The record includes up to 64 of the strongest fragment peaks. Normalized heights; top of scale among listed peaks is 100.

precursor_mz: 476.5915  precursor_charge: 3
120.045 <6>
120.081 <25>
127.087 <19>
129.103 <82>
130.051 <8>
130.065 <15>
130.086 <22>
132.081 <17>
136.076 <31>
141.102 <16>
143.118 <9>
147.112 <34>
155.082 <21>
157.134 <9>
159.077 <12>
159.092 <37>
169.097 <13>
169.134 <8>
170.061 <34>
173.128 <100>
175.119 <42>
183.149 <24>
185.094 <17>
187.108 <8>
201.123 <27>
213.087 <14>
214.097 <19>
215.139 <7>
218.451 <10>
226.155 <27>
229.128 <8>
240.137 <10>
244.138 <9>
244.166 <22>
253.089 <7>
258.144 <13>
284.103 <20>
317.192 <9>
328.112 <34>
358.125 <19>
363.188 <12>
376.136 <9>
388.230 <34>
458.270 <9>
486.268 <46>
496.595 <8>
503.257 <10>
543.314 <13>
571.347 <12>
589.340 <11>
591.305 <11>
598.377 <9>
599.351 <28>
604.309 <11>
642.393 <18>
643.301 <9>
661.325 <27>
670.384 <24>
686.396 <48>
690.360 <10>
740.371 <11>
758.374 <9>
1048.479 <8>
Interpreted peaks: 175.119 y1, 317.192 y3, 388.230 y4, 503.257 y5, 604.309 y6, 661.325 y7, 758.374 y8, 244.138 b2, 486.268 b4, 599.351 b5, 670.384 b6, 229.128 y2-NH3, 740.371 y8-H2O, 458.270 a4, 642.393 a6
Hits: {"SRLEIAPGTDAAAR": "99%"}
Modified residues: none | Chemical formula: C59H102N20O21 | Monoisotopic mass: 1426.7528 Da | Precursor error: -0.1 ppm | Backbone bonds with an ion: 10 of 13 | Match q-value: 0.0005 | Measured neutral mass: 1426.753 Da | Residues whose order the peaks leave open: S1-R2, L3-E4

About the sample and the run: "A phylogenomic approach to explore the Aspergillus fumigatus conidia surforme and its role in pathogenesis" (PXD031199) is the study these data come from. Sample conditions: material: conidial surface peptides (trypsin shaving); medium: potato dextrose agar. Protease used: trypsin. Instrument of acquisition: Q Exactive HF.